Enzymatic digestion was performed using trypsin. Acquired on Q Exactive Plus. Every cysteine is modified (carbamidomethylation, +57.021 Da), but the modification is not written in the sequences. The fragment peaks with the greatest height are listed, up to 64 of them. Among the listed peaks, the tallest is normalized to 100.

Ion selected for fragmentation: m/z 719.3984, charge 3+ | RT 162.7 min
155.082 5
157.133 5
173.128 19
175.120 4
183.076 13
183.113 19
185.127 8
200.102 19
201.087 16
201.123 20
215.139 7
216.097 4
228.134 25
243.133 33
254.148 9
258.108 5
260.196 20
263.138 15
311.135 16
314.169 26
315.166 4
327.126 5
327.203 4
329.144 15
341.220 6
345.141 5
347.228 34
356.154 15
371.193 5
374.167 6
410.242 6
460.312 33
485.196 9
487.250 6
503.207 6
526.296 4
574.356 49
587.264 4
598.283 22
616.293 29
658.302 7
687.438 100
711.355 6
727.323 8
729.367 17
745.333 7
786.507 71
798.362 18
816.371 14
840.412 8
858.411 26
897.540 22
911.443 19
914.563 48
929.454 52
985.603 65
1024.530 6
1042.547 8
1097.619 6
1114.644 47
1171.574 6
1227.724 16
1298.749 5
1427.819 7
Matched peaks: 687.44 -> y6, 786.51 -> y7, 985.60 -> y9, 929.45 -> b10, 574.36 -> y5, 914.56 -> y8, 1114.64 -> y10, 347.23 -> y3, 243.13 -> int(EL), 460.31 -> y4, 616.29 -> b7, 858.41 -> b9, 314.17 -> int(AEL), 228.13 -> int(QV), 897.54 -> y8-NH3, 598.28 -> b7-H2O, 201.12 -> b2, 260.20 -> y2, 183.11 -> b2-H2O, 173.13 -> a2, 911.44 -> b10-H2O, 200.10 -> int(AQ), 311.14 -> int(EAQ-H2O), 201.09 -> int(AE), 1227.72 -> y11, 329.14 -> int(EAQ), 183.08 -> int(AE-H2O), 254.15 -> b3-H2O, 840.41 -> b9-H2O, 185.13 -> int(AL), 1042.55 -> b11, 215.14 -> int(EL-CO), 1427.82 -> y13, 1024.53 -> b11-H2O, 487.25 -> b6, 341.22 -> int(QVL), 1097.62 -> y10-NH3, 1171.57 -> b12, 345.14 -> int(SGAE), 371.19 -> int(GAEL), 157.13 -> int(AL-CO), 258.11 -> int(GAE), 315.17 -> int(NLS), 327.20 -> int(VLN), 216.10 -> int(ASG)
Putative peptide: ISASGAELEALEAQVLNLSLK
Confidence in the match: 0.99
Modified residues: none
Calculated mass: 2155.1736 Da
Cleavages seen: 15 of 20
Order taken from the database: I1-S2, A3-A6, L20-K21